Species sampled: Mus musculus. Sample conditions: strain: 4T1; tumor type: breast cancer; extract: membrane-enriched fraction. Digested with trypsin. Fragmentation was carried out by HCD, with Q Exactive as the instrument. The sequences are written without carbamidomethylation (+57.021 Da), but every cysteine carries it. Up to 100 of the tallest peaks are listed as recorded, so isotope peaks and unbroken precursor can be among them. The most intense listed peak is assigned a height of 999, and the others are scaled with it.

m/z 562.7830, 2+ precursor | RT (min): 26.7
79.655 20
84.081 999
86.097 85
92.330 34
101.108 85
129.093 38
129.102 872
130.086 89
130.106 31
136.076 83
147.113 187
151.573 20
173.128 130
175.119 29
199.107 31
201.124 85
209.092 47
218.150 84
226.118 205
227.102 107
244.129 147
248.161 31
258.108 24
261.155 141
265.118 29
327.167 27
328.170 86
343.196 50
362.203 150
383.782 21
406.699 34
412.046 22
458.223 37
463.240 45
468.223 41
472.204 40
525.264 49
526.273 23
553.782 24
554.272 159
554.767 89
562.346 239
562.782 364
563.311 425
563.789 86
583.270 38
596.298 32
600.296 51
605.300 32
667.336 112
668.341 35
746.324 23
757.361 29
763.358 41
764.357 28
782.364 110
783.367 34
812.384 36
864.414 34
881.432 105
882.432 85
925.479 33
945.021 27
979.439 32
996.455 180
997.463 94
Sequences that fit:
1) KDVDAAYTNK, 99%
Chemical formula: C48H77N13O18 | Calculated mass: 1123.5510 Da | Error: +0.4 ppm | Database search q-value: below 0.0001 | Taxon: Mus musculus | Observed mass: 1123.551 Da
Annotation: [(147.113, "y1 +K"), (261.155, "y2 +N"), (362.203, "y3 +T"), (525.264, "y4 +Y"), (596.298, "y5 +A"), (667.336, "y6 +A"), (782.364, "y7 +D"), (881.432, "y8 +V"), (996.455, "y9 +D"), (244.129, "b2 +KD"), (343.196, "b3 +V"), (458.223, "b4 +D"), (600.296, "b6 +AA"), (763.358, "b7 +Y"), (864.414, "b8 +T"), (129.102, "y1-18"), (130.086, "y1-17"), (979.439, "y9-17"), (226.118, "b2-18"), (227.102, "b2-17"), (583.270, "b6-17"), (746.324, "b7-17"), (101.108, "a1"), (553.782, "precursor-18^2+"), (554.272, "precursor-17^2+"), (562.782, "precursor^2+"), (258.108, "int DAA"), (265.118, "int YT"), (84.081, "imm(K-17)"), (136.076, "imm(Y)"), (130.106, "y1-18 iso1"), (668.341, "y6 iso1"), (764.357, "b7 iso1"), (783.367, "y7 iso1"), (882.432, "y8 iso1"), (997.463, "y9 iso1")]